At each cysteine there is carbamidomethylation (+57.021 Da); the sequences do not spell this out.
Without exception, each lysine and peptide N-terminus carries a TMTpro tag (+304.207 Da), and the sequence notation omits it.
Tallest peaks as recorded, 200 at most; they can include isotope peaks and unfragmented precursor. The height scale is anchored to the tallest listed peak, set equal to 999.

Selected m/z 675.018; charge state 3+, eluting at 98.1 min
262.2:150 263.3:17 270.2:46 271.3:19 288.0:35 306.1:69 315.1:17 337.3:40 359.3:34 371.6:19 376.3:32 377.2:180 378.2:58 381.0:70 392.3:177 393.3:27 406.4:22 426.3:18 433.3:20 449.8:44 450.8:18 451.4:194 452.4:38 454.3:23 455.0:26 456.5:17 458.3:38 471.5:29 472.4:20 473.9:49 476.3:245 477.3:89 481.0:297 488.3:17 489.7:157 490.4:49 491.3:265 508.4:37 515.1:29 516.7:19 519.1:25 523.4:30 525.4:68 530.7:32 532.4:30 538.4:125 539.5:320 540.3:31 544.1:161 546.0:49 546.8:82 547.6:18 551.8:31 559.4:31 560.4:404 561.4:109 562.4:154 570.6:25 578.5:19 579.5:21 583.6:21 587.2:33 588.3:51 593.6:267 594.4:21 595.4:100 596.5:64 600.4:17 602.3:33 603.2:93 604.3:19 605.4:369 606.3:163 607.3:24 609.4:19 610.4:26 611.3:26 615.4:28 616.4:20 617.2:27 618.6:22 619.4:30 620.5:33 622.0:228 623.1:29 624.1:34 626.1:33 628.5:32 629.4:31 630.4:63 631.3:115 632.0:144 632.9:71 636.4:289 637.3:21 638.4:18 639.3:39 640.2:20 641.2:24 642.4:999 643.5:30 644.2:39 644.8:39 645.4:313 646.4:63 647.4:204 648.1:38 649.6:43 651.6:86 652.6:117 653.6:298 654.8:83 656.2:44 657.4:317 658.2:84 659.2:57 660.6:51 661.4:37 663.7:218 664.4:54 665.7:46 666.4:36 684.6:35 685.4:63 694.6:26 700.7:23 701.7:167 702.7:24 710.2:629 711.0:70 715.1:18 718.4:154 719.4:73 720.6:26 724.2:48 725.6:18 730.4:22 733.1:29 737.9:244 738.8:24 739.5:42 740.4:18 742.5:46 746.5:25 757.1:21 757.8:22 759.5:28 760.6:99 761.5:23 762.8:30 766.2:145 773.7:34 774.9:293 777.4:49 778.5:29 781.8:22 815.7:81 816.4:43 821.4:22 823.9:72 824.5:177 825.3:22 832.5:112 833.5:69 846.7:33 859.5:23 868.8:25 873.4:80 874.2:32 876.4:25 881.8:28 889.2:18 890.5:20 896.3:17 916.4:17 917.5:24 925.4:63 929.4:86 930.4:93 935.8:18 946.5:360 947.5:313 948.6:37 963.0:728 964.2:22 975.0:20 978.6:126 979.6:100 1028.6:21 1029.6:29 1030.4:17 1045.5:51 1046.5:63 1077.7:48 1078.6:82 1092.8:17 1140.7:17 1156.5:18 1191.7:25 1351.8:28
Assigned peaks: {"262.2": "y2 +SR", "377.2": "y3 +D", "476.3": "y4 +V", "605.4": "y5 +E", "718.4": "y6 +L", "832.5": "y7 +N", "946.5": "y8 +N", "1045.5": "y9 +V", "392.3": "b1 +S", "560.4": "b3 +PA", "760.6": "b5 +IS", "978.6": "b6 +W(diox)", "1077.7": "b7 +V", "539.5": "b7^2", "1191.7": "b8 +N", "653.6": "b9^2 +N", "710.2": "b10^2 +L", "458.3": "y4-H2O", "532.4": "a3", "645.4": "a4", "378.2": "y3+i", "393.3": "b1+i", "477.3": "y4+i", "561.4": "b3+i", "606.3": "y5+i", "719.4": "y6+i", "761.5": "b5+i", "833.5": "y7+i", "979.6": "b6+i"}
Assignment: SPAISW(diox)VNNLEVDSR, 90%
Modified residues: dioxidation on W6; Molecular formula: C81[13C]7H140N22[15N]2O30; Intensity explained: 29%; Backbone bonds with an ion: 11 of 14; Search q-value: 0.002; Species: Homo sapiens; Residues whose order the peaks leave open: P2-A3, I4-S5, S14-R15

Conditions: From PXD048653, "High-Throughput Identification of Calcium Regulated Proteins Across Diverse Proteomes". The material is from Homo sapiens. Recorded for this sample: strain: HEK293T; material: cell lysate, soluble fraction after heating; treatment: thermal gradient 42-62 °C (PISA); fraction: 3. Cleavage enzyme: trypsin. The spectra come from Orbitrap Eclipse, and fragmentation was by CID. Low-resolution MS/MS; allow 0.5 m/z on fragment masses.